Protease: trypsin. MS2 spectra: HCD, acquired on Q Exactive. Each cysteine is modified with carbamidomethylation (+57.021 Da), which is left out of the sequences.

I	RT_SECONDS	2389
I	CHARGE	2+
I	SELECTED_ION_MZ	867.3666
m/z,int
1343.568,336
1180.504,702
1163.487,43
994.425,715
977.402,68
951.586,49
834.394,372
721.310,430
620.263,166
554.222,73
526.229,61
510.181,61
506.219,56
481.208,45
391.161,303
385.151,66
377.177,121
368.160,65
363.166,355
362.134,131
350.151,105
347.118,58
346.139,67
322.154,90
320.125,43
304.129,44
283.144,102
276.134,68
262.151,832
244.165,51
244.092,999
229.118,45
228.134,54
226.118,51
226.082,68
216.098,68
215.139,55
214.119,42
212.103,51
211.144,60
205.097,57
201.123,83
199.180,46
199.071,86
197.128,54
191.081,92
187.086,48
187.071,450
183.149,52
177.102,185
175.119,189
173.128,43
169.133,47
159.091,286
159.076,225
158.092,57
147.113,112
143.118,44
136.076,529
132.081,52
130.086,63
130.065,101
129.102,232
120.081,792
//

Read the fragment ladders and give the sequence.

Precursor at m/z 867.3666 and 2+, hence neutral mass 1732.719 Da.

y ladder, starting at 19.018 for water plus a proton, read from the C-terminus:
y1 175.119: +156.101 = R
y2 262.151: +87.032 = S
y3 377.177: +115.026 = D
y4 506.219: +129.042 = E
y5 620.263: +114.044 = N
y6 721.310: +101.047 = T
y7 834.394: +113.084 = L/I
y8 994.425: +160.031 = C(+57.02)
y9 1180.504: +186.079 = W
y10 1343.568: +163.064 = Y
Last y -> MH+ (whole peptide): 390.16 = a gap (residues unknown)

b fragments, read from the N-terminus, starting with one proton (1.007):
b ion 187.071: +186.064 = a mass that would fit W, or A + D, or E + G
b ion 244.092: +57.021 = G
b ion 391.161: +147.069 = F
b ion 554.222: +163.061 = Y

From these steps alone: {186.064}GFYWCLTNEDSR. Any L could be I.

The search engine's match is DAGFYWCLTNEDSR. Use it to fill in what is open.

The gap of 186.064 is DA, calculated 186.064.
The peptide's calculated mass is 1732.715 Da.

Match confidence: confident, 99%
Peak labels: 244.092 = b3, 262.151 = y2, 120.081 = imm. F, 994.425 = y8, 1180.504 = y9, 136.076 = imm. Y, 187.071 = b2, 721.310 = y6, 834.394 = y7, 363.166 = a4, 1343.568 = y10, 391.161 = b4, 159.091 = imm. W, 159.076 = a2, 175.119 = y1, 177.102 = internal GF-CO, 620.263 = y5, 377.177 = y3, 350.151 = internal YW, 322.154 = internal YW-CO, 554.222 = b5, 216.098 = a3, 977.402 = y8-NH3, 226.082 = b3-H2O, 276.134 = internal AGF, 368.160 = internal GFY, 526.229 = a5, 510.181 = internal YWC, 347.118 = internal WC, 158.092 = y1-NH3, 205.097 = internal GF, 506.219 = y4, 215.139 = internal LT, 197.128 = internal LT-H2O, 1163.487 = y9-NH3